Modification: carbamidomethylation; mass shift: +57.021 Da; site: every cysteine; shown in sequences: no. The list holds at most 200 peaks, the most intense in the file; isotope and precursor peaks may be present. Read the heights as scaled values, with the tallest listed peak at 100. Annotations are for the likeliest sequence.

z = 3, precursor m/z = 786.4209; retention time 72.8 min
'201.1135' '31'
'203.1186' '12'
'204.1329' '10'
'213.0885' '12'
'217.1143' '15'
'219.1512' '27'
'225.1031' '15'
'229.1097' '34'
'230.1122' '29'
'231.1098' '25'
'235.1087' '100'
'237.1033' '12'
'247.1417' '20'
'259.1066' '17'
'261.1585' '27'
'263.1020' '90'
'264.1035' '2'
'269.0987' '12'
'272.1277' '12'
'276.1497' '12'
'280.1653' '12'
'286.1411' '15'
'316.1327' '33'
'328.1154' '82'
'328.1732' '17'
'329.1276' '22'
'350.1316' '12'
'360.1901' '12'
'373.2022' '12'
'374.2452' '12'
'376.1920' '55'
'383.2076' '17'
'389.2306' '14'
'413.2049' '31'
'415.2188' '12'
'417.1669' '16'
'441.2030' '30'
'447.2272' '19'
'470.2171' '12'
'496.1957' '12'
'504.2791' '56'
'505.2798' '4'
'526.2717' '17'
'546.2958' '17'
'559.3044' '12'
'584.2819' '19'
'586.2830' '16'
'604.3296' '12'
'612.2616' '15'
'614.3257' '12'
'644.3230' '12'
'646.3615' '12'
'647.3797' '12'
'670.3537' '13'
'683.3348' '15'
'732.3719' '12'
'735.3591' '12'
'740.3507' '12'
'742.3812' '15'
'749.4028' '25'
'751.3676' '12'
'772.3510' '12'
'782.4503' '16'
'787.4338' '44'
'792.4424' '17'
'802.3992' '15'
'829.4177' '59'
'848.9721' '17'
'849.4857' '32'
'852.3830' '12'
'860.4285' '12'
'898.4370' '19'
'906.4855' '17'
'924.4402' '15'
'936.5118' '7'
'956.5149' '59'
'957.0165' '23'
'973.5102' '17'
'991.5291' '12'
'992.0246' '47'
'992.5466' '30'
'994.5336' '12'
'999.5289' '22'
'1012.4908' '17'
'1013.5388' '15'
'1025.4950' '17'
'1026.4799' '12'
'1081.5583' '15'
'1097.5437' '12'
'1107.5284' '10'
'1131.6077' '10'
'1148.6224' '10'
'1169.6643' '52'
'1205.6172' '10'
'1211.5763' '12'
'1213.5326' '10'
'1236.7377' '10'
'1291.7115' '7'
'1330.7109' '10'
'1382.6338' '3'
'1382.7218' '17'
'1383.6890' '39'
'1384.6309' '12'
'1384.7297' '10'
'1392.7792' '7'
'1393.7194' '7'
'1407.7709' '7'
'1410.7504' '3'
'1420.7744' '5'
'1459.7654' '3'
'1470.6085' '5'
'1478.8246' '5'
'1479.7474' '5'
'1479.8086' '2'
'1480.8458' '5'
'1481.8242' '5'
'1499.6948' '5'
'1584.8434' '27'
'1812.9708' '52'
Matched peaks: 504.28 (y4), 1169.66 (y10), 792.44 (y14++), 848.97 (y15++), 906.49 (y16++), 991.53 (y18++), 263.10 (b2), 376.19 (b3), 447.23 (b4), 546.30 (b5), 1384.73 (b13), 749.40 (b14++), 956.51 (y8-NH3), 1478.82 (y13-H2O), 586.28 (b11-NH3++), 1479.81 (b14-H2O), 235.11 (a2), 259.11 (int(SGN)), 286.14 (int(AVD)), 328.17 (int(GNR)), 415.22 (int(VDLS)), 264.10 (b2 M+1), 505.28 (y4 M+1)
Likeliest peptide: DFLAVDLSGNRPVIQLDTIDR
Confidence in the match: confident, 99%
Chemical formula: C103H169N29O34
Mass error: +0.9 ppm
Cleavages seen: 10 of 20
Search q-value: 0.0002
Stretches of unproven order: D1-F2, S8-R11, P12-V13, Q15-D17, T18-R21

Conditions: Sample source (organism): Oncorhynchus mykiss. The sample: material: posterior intestinal mucosa; treatment: Yersinia ruckeri biotype 2 (A7959-11) bath exposure; time: 3 days post exposure; extract: FASP tryptic digest. Proteolytic enzyme: trypsin. Instrument: TripleTOF 5600.